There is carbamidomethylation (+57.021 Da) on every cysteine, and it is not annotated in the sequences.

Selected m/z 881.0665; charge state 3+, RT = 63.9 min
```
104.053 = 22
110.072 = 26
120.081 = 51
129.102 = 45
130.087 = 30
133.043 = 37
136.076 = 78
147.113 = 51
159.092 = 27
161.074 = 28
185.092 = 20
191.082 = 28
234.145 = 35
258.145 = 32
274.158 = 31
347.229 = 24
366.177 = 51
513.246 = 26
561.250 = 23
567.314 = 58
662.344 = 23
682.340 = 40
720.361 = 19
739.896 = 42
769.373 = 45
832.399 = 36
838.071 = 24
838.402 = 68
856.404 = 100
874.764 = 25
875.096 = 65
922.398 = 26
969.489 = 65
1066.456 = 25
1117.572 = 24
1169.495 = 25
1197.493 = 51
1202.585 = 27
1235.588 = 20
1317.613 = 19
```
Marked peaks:
- 147.113: y1
- 234.145: y2
- 347.229: y3
- 567.314: y5
- 682.340: y6
- 769.373: y7
- 856.404: y8
- 969.489: y9
- 922.398: b7
- 1066.456: b9
- 1197.493: b10
- 129.102: y1-H2O
- 130.087: y1-NH3
- 838.402: y8-H2O
- 1169.495: a10
- 104.053: imm(M)
- 133.043: imm(C(cam))
- 136.076: imm(Y)
- 159.092: imm(W)
Peptide call: YWCRQGASGMCTTLISSN[Deamidated]GYLSK
Certainty: 0.99
PTMs: deamidation on N18; Formula: C112H173N31O37S3; Mass error: +0.2 ppm; Matched intensity: 57%; Backbone bonds with an ion: 11 of 22; Protein match: Polymeric immunoglobulin receptor (Pigr, O70570); Position in protein: 54-76; Organism: Mus musculus; Order not fixed by the main ion series: Y1-A7, S8-G9, C11-L14, G19-Y20

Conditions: The biological source of the sample is Mus musculus. Sample details: fraction: SAX fraction pH 3. Proteolysis: trypsin. Fragmentation method: HCD.